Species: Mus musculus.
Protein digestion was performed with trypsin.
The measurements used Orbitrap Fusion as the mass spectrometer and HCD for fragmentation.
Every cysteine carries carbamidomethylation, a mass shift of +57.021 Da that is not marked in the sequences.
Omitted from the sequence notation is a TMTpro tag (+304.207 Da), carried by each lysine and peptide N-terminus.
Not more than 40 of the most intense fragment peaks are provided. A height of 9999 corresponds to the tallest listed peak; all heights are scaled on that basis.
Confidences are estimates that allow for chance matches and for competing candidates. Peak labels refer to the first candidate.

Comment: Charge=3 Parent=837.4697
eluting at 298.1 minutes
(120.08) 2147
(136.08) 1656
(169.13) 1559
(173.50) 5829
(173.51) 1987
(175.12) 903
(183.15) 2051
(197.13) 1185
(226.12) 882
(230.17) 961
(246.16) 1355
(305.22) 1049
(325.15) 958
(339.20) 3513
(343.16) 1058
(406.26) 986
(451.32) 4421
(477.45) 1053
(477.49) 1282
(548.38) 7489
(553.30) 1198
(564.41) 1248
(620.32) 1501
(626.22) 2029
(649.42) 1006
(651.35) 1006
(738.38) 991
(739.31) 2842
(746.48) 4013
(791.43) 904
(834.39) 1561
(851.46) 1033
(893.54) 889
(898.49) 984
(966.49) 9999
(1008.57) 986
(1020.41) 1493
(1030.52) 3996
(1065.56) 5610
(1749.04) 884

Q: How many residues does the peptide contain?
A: Peptide length = 17 residues.

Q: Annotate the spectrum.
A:
* 451.32 = y1
* 548.38 = y2
* 649.42 = y3
* 746.48 = y4
* 893.54 = y5
* 1008.57 = y6
* 406.26 = b1
* 651.35 = b3
* 738.38 = b4
* 851.46 = b5
* 966.49 = b6
* 1065.56 = b7
* 169.13 = int(VP-CO)
* 197.13 = int(VP)
* 339.20 = int(PLQ)
* 343.16 = int(QVD)
* 553.30 = int(PLQVD)
* 120.08 = immonium F
* 305.22 = cleaved tag

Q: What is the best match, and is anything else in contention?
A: TNMSLDVPLQVDFPTPK (confident, 99%)

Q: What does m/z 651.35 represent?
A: The peak at m/z 651.35 is assigned to b3, which represents the first 3 residues (TNM), charge 1+.

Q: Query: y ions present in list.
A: y1, y2, y3, y4, y5 and y6.

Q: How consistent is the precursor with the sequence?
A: Computed m/z 837.4655, giving +5.0 ppm error.